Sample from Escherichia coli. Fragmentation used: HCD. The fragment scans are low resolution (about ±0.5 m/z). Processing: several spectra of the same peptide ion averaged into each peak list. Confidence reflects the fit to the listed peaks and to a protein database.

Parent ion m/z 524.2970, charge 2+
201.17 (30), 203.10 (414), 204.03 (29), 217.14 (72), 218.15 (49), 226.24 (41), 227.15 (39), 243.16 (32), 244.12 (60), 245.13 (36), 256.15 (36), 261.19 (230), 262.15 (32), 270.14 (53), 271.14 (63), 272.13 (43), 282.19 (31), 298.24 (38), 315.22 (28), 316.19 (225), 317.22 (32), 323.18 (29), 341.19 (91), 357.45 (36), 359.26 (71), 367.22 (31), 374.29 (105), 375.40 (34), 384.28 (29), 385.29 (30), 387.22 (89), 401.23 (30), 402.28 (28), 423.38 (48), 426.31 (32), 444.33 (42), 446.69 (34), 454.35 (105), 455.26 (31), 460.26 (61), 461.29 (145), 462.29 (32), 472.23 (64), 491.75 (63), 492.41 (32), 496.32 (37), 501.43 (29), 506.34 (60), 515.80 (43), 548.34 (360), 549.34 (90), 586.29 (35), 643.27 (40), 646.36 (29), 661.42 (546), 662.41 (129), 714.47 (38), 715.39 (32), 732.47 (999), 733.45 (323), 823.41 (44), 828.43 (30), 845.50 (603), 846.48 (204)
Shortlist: {"AMIALSSINK": 0.99}
Modified residues: none
Chemical formula: C45H82N12O14S
Bond coverage: 7 of 9
Protein match: Multidrug resistance protein MdtF (mdtF, P37637)
Residues: 649-658
Species: Escherichia coli
Assigned peaks: 203.10 = b2, 243.16 = y2-H2O, 244.12 = y2-NH3, 261.19 = y2, 298.24 = b3-H2O, 316.19 = b3, 359.26 = a4, 374.29 = y3, 375.40 = y3 isotope, 387.22 = b4, 461.29 = y4, 462.29 = y4 isotope, 548.34 = y5, 549.34 = y5 isotope, 646.36 = a7, 661.42 = y6, 662.41 = y6 isotope, 714.47 = y7-H2O, 732.47 = y7, 733.45 = y7 isotope, 845.50 = y8, 846.48 = y8 isotope